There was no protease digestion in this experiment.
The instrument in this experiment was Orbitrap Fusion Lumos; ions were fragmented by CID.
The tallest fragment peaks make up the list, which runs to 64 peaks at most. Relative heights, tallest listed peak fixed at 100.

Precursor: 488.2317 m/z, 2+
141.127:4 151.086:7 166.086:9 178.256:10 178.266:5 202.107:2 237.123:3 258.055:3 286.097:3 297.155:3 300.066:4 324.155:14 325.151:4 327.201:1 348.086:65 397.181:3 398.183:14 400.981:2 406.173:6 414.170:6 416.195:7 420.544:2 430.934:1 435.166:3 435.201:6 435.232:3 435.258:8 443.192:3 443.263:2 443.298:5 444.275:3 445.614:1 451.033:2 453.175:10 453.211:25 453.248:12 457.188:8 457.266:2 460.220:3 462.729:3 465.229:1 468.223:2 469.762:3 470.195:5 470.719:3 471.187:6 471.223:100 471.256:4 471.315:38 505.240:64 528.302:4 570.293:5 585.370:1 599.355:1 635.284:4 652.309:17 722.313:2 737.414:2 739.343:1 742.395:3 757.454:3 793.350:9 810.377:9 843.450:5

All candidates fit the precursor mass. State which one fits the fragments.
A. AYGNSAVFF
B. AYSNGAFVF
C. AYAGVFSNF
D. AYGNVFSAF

D. Matched b and y ions: 4 for A, 2 for B, 2 for C and 10 for D.

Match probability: 99%
Annotation: 166.086 y1+, 237.123 y2+, 324.155 y3+, 406.173 b4+, 453.211 y4-H2O+, 471.223 y4+, 505.240 b5+, 570.293 y5+, 635.284 b6-NH3+, 652.309 b6+, 722.313 b7-NH3+, 739.343 b7+, 793.350 b8-NH3+, 810.377 b8+